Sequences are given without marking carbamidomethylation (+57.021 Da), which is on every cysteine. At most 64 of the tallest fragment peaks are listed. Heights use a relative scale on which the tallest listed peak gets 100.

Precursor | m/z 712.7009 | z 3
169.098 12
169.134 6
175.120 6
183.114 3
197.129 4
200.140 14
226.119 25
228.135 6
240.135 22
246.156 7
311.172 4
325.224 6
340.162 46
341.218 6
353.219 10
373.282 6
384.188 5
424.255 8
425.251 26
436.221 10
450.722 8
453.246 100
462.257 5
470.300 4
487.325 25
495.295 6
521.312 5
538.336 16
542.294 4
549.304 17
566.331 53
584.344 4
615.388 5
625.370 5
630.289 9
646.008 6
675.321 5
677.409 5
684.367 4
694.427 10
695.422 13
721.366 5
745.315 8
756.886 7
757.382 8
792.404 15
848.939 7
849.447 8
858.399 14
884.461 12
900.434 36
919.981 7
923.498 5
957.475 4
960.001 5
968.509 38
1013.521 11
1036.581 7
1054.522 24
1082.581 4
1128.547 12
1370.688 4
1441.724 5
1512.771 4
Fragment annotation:
mz,ion
175.120,y1
630.289,y4
745.315,y5
858.399,y6
957.475,y7
1054.522,y8
1082.581,b9
Proposed peptide: LKAFHQQTQPVIDYYER [90%]
Chemical formula: C98H146N26O28 | Calculated monoisotopic mass: 2135.0800 Da | Mass error: +0.4 ppm | Matched intensity: 9% | Bond coverage: 6 of 16 | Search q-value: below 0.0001 | Protein: Adenylate kinase (adenylate, D7FV44) | Location: 194-210 | Species: Ectocarpus siliculosus

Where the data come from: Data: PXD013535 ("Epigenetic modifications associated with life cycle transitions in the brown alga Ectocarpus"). Sample from Ectocarpus siliculosus. The study surveys histone post-translational modifications in the brown alga Ectocarpus by mass spectrometry of gel-purified histones. It combines this census with ChIP-seq and RNA-seq of sporophyte and gametophyte generations to relate histone marks to generation-biased gene expression. The deposited runs are identification runs. Sample conditions: strain: Ec32; material: histones from isolated nuclei; extract: acid-extracted histones, SDS-PAGE gel band, protease digest. Protein digestion was performed with trypsin. Instrument: Q Exactive HF-X (fragmentation by HCD).